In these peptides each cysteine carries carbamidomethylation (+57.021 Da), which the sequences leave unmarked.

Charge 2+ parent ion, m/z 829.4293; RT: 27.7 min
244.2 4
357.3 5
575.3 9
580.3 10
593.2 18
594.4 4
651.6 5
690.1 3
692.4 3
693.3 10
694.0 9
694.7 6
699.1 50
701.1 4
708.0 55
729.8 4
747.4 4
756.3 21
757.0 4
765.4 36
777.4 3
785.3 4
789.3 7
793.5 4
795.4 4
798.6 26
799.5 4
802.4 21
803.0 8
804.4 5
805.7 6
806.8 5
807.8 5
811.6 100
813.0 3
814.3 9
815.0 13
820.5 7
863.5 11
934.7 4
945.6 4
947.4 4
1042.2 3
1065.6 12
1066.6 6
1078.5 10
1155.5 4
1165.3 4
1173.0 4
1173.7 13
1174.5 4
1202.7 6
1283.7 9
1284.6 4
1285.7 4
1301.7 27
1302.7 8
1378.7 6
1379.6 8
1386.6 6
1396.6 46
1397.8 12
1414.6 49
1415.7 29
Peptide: EGAVVDSSTSAFKIPK + a sodium ion in place of a proton (+21.982 Da) (site open)
P(correct): 90%
Measured neutral mass: 1656.844 Da
Matched peaks: 244.2: y2; 575.3: b6-H2O; 593.2: b6; 594.4: b6 isotope; 699.1: b14-H2O^2; 708.0: b14^2; 820.5: parent-H2O^2; 1065.6: y10; 1066.6: y10 isotope; 1155.5: b12-H2O; 1173.7: b12; 1174.5: b12 isotope; 1202.7: y11; 1283.7: y12-H2O or b13-H2O; 1301.7: y12; 1302.7: y12 isotope; 1386.6: a14; 1396.6: b14-H2O; 1397.8: b14-H2O isotope; 1414.6: b14; 1415.7: b14 isotope

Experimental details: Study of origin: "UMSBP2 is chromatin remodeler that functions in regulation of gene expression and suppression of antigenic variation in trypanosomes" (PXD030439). Organism: Trypanosoma brucei. Digestion of the proteins employed trypsin. Mass spectrometer: LTQ Orbitrap. Fragmentation method: CID. Fragment m/z values are accurate only to about 0.5.